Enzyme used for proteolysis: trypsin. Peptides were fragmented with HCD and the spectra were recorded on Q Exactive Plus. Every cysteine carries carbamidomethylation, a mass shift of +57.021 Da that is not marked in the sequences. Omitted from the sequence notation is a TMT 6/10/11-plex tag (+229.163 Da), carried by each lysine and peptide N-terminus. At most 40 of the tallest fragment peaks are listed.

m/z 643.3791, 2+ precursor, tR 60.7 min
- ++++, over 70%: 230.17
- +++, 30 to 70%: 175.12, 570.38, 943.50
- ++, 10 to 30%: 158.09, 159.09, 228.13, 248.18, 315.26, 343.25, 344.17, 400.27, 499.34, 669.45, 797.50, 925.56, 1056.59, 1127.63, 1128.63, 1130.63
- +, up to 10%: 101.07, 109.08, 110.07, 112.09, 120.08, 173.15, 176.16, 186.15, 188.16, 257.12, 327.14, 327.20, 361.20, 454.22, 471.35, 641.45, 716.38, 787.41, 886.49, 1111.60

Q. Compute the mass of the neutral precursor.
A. A neutral mass of 1284.744 Da follows from (m/z − 1.00728) × 2.

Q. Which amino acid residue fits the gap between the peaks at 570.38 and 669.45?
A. A gap of 99.07 fits valine (V), residue mass 99.07.

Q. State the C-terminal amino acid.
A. R, that is, arginine.

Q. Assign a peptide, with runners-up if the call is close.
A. IGVAVQQWR, probability 0.99

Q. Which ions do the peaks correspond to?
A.
- imm(Q), 101.07
- imm(R-NH3), 112.09
- y1-NH3, 158.09
- imm(W), 159.09
- y1, 175.12
- internal-VQ, 228.13
- cleaved tag, 230.17
- internal-QQ, 257.12
- a1, 315.26
- internal-GVAV, 327.20
- b1, 343.25
- y2-NH3, 344.17
- y2, 361.20
- b2, 400.27
- a3, 471.35
- b3, 499.34
- b4, 570.38
- a5, 641.45
- b5, 669.45
- y5, 716.38
- y6, 787.41
- b6, 797.50
- y7, 886.49
- b7, 925.56
- y8, 943.50

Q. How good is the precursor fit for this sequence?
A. The calculated m/z comes out at 643.3825, for an error of -5.4 ppm.

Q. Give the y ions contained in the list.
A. y1, y2, y5, y6, y7 and y8.

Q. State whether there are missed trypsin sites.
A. No.